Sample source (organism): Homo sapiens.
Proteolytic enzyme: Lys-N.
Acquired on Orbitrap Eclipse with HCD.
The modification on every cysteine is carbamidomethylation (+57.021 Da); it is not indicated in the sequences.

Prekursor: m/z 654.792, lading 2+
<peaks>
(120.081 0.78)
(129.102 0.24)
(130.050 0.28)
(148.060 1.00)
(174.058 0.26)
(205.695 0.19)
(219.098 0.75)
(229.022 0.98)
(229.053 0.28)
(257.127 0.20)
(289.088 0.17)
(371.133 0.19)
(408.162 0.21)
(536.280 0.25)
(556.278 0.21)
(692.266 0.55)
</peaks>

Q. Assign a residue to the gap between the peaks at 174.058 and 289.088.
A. A gap of 115.030 fits aspartate (D), residue mass 115.027.

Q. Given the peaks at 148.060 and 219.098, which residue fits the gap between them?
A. With a residue mass of 71.037, alanine (A) matches the gap of 71.038.

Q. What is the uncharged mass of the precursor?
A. It comes to 1307.569 Da, via (m/z − 1.00728) × 2.

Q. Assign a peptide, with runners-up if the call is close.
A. [Acetyl]-MDFQQLADVAE
Assignment confidence: 0.99

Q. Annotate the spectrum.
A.
* 120.081 = imm F
* 130.050 = y1-H2O+
* 148.060 = y1+
* 174.058 = b1+
* 219.098 = y2+
* 289.088 = b2+
* 408.162 = a3+
* 692.266 = b5+

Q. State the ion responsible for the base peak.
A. The peak at m/z 148.060 is y1+: the last residue (E), charge 1+.

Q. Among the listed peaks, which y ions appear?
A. y1 and y2.

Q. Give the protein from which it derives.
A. Maturin (MTURN, Q8N3F0), residues 1 to 11.

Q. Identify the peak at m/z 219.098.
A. The m/z 219.098 peak is y2+, meaning the last 2 residues (AE), charge 1+.